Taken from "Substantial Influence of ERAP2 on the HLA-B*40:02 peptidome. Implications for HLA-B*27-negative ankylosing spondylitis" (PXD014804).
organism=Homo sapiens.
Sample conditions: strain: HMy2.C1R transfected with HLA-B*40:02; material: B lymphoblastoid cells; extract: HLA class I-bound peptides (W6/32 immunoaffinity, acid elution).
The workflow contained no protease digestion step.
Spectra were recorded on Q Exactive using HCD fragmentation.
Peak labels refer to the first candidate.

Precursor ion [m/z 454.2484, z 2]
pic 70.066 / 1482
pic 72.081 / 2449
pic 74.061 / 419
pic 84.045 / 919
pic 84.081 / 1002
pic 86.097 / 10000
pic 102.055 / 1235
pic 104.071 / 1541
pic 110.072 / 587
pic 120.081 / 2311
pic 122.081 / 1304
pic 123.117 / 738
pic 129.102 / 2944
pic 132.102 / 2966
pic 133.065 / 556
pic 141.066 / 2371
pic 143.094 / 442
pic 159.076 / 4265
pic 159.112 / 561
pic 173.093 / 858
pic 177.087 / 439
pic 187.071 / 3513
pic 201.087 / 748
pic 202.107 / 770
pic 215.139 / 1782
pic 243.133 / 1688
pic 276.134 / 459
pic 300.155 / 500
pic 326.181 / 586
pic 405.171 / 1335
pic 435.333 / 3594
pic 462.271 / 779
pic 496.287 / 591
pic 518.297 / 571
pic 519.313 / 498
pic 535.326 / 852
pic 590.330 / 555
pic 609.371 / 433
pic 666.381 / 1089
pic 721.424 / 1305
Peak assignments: 132.10: y1 +L, 535.33: y4 +KFQ, 721.42: y6 +SV, 187.07: b2 +GE, 243.13: y2-NH3, 518.30: y4-NH3, 159.08: a2, 276.13: internal FQ, 462.27: internal SVKF, 72.08: imm. V, 84.05: imm. E-H2O, 84.08: imm. K-NH3, 86.10: imm. L/I, 102.06: imm. E, 120.08: imm. F
Likeliest peptide: GESVKFQL (90%)
Modified residues: none
Elemental formula: C41H66N10O13
Calculated mass: 906.4811 Da
Precursor mass error: +1.3 ppm
Backbone bonds with an ion: 3 of 7
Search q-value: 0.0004
Precursor neutral mass: 906.482 Da
Stretches of unproven order: G1-E2, S3-V4, K5-Q7